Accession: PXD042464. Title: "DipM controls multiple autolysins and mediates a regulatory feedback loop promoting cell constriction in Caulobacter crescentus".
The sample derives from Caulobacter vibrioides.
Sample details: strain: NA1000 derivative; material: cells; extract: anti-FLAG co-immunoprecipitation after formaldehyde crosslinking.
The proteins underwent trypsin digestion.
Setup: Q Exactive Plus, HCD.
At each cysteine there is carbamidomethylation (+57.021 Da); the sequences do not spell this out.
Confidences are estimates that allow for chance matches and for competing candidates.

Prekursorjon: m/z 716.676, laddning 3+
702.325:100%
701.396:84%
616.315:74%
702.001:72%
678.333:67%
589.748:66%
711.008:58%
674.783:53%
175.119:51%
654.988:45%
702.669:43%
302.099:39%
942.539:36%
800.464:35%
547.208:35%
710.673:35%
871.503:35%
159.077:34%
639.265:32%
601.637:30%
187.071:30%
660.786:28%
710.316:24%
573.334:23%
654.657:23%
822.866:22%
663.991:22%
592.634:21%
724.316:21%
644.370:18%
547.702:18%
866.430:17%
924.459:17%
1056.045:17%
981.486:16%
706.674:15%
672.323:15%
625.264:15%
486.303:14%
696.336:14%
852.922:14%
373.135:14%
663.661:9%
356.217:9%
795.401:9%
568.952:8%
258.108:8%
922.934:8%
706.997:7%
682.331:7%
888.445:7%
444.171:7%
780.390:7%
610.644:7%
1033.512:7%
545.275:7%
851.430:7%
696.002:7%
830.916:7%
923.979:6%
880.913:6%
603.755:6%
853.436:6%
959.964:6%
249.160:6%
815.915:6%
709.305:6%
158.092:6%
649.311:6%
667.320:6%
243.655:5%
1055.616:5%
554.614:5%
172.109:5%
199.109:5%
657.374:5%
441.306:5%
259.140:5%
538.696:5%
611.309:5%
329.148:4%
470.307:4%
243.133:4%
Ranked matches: no confident match